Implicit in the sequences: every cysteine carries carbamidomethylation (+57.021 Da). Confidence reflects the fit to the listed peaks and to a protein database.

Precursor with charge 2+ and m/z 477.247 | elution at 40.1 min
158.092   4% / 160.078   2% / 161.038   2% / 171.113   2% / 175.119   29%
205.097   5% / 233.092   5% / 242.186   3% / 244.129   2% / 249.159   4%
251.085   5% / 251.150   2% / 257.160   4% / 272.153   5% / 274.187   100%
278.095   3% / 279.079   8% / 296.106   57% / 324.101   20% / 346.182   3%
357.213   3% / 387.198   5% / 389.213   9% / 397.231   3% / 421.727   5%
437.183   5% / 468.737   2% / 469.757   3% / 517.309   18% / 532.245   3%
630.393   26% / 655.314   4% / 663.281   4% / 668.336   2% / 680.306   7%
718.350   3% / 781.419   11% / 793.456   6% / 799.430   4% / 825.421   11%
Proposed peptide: CYIKDVR (confidence 99%)
Mods: only the fixed ones; Calculated mass: 952.4800 Da; Explained intensity: 76%; Backbone bonds with an ion: 6 of 6; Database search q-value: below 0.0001; Protein: Transcription termination/antitermination protein NusA (nusA, Q5LWL2); Position in protein: 188-194; Protein's organism: Ruegeria pomeroyi; Order not shown by the fragments: none
Peaks accounted for:
* 158.09 = y(1)-NH3
* 175.12 = y(1)
* 242.19 = internal IK
* 244.13 = internal KD
* 257.16 = y(2)-NH3
* 274.19 = y(2)
* 296.11 = a(2)
* 324.10 = b(2)
* 357.21 = internal IKD
* 389.21 = y(3)
* 397.23 = y(6)++
* 437.18 = b(3)
* 468.74 = p-NH3++
* 517.31 = y(4)
* 630.39 = y(5)
* 663.28 = b(5)-NH3
* 680.31 = b(5)
* 793.46 = y(6)

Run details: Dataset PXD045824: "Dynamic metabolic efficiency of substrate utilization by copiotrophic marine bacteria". Species listed for the study: Alteromonas macleodii and Ruegeria pomeroyi DSS-3. The sample: strain: DSS-3; material: cells; medium: glucose + acetate. The protease used was trypsin. Instrument of acquisition: Orbitrap Fusion.